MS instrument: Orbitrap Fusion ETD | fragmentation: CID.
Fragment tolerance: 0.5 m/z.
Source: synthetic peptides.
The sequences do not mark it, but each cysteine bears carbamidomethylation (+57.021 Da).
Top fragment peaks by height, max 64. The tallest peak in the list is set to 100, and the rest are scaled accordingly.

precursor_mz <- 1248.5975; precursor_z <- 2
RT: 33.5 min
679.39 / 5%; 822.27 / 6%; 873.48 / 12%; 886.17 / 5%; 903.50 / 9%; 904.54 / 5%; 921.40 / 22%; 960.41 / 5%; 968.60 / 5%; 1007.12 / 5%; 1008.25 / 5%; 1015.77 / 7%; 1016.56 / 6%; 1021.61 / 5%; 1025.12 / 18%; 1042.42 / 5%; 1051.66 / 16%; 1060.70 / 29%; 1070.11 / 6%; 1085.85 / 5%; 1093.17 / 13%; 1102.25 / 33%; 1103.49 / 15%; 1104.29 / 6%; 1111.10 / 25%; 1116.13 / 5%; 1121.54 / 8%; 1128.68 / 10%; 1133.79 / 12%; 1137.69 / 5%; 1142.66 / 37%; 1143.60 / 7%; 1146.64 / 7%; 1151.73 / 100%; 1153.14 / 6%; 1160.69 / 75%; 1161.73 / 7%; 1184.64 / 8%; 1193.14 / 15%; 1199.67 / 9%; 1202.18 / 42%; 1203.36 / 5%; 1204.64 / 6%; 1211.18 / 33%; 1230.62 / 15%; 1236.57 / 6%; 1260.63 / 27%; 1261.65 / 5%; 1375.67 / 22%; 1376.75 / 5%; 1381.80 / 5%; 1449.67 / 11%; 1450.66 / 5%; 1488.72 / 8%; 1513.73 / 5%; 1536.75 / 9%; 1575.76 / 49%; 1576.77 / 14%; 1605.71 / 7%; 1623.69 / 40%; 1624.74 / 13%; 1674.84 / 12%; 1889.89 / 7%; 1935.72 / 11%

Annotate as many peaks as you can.
  873.48 y9
  960.41 y10
  1260.63 y13
  1375.67 y14
  1488.72 y15
  1575.76 y16
  1674.84 y17
  1889.89 y19
  822.27 b7
  921.40 b8
  1121.54 b10
  1236.57 b11
  1449.67 b13
  1536.75 b14
  1623.69 b15
  1935.72 b18
  1025.12 b19^2
  1060.70 b20^2
  1111.10 b21^2
  1160.69 b22^2
  1211.18 b23^2
  679.39 y14-18^2
  903.50 b8-18
  1605.71 b15-18
  1051.66 b20-18^2
  1151.73 b22-18^2
  1202.18 b23-18^2
  904.54 b8-18 M+1
  1261.65 y13 M+1
  1376.75 y14 M+1
  1450.66 b13 M+1
  1576.77 y16 M+1
  1624.74 b15 M+1

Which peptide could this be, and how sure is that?
YDAQESQVSLDGRSSPSQIATVTG
Confidence: confident, 99%

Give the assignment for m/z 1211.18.
Identity of m/z 1211.18: b23^2 - the first 23 residues (YDAQESQVSLDGRSSPSQIATVT), charge 2+.

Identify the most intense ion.
At m/z 1151.73 the ion is b22-18^2, which denotes the first 22 residues (YDAQESQVSLDGRSSPSQIATV), charge 2+ after loss of water.